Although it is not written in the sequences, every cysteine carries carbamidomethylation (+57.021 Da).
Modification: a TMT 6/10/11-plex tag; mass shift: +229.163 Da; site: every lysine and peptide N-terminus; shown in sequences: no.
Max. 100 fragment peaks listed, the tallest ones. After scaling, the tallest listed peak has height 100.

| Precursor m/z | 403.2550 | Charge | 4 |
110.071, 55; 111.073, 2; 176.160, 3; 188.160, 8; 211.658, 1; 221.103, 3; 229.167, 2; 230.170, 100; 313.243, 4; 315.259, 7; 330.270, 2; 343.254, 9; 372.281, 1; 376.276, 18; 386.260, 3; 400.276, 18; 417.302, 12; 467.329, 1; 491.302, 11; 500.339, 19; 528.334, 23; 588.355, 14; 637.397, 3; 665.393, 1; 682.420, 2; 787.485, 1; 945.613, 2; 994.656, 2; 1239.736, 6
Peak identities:
ion	m/z
y(1) +K	376.276
y(2) +D	491.302
y(3) +P	588.355
y(4) +K	945.613
b(1) +I	343.254
b(2) +G	400.276
b(3) +Q	528.334
b(4) +H	665.393
a(1)	315.259
a(2)	372.281
a(3)	500.339
a(4)	637.397
Imm-H	110.071
intact tag	230.170
Imm-H isotope	111.073
Top hit: IGQHKPDK [near certain, 99%]
Modifications: only the fixed ones; Calculated mass: 1608.9920 Da; Intensity explained: 85%; Bond coverage: 7 of 7; From protein: Acyl-CoA synthetase short-chain family member 3, mitochondrial (ACSS3, Q9H6R3); Residues whose order the peaks leave open: none

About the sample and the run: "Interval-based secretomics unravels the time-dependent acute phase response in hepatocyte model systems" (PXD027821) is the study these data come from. The sample analysed here came from Homo sapiens. Conditions of this sample: material: secretome (cell culture supernatant). Proteins were cut into peptides with trypsin. What were the spectra measured on? Q Exactive.